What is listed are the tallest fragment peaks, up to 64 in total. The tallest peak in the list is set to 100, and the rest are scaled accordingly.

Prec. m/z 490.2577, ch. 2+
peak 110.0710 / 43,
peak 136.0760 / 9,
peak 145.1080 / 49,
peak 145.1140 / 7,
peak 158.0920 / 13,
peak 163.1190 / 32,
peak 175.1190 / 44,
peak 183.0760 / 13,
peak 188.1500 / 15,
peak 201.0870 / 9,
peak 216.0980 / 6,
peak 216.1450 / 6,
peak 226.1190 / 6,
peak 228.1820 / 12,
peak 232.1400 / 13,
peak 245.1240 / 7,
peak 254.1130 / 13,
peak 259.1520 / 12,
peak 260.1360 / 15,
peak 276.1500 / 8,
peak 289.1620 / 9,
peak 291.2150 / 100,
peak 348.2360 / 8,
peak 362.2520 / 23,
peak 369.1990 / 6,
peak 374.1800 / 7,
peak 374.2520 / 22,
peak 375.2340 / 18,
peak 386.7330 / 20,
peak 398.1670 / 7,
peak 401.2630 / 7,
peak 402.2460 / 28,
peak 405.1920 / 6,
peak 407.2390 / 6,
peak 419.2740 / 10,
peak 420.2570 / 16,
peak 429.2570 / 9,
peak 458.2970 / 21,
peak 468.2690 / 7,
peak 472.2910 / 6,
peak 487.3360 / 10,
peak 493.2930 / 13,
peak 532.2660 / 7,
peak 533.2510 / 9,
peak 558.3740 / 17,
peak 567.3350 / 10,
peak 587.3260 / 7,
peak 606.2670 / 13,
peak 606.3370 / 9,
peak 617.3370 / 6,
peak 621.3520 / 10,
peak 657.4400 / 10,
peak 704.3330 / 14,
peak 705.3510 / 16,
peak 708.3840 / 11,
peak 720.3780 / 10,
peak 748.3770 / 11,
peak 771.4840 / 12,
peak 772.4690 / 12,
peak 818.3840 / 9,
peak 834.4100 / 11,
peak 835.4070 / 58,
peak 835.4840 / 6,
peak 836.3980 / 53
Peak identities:
145.11  intact tag
158.09  y1-NH3
175.12  y1
232.14  b1
617.34  y6
720.38  a6
748.38  b6
Peptide call: [iTRAQ4plex]-SMNSALGR, 90%
Modifications: an iTRAQ 4-plex tag on the N-terminus; Chemical formula: C36[13C]3H70N13[15N]O13S; Calculated monoisotopic mass: 978.5038 Da; Backbone bonds with an ion: 4 of 7; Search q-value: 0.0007; From protein: Aminoacyl tRNA synthase complex-interacting multifunctional protein 2 (Aimp2, Q8R010); Precursor neutral mass: 978.501 Da; Order taken from the database: N3-L6

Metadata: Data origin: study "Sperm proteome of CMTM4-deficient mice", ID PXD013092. Species of origin: Mus musculus. Sample details: material: sperm; itraq mix: Cmtm4 knockout and wild type. Proteins were proteolysed with trypsin. Instrument | Q Exactive.